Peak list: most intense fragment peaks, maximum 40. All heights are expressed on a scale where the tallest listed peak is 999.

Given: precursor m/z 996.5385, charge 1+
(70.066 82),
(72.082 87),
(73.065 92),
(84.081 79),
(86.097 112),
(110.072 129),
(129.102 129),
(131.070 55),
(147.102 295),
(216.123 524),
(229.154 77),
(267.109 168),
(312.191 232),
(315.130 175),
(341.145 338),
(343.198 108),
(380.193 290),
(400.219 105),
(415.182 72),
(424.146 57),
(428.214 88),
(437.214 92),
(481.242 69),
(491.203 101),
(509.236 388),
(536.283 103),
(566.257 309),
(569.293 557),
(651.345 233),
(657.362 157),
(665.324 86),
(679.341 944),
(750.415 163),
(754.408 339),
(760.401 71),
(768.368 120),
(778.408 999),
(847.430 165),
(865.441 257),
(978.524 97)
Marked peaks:
754.408,y7
380.193,b3
509.236,b4
566.257,b5
679.341,b6
778.408,b7
865.441,b8
760.401,b7-H2O
847.430,b8-H2O
481.242,a4
651.345,a6
750.415,a7
978.524,parent-H2O
267.109,int. EH
437.214,int. HEGL
72.082,imm. V
86.097,imm. L/I
110.072,imm. H
Rank 1: LEHEGLVSL (99%)
Mods: none
Chemical formula: C44H73N11O15
Matched intensity: 57%
Bonds covered: 7 of 8
From protein: Protein mono-ADP-ribosyltransferase PARP10 (PARP10, Q53GL7)
Organism: Homo sapiens
Neutral mass: 995.531 Da
Probably co-isolated: AENIPENPL, charge 1, m/z 996.50; its peaks: y2 229.154, b3 315.130, y3 343.198, b4 428.214, y5 569.293

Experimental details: Organism: Homo sapiens. Conditions of this sample: strain: HMy2.C1R transfected with HLA-B*40:02; material: B lymphoblastoid cells; extract: HLA class I-bound peptides (W6/32 immunoaffinity, acid elution). No protease step here; the peptides were measured undigested. These are HCD spectra acquired on Q Exactive.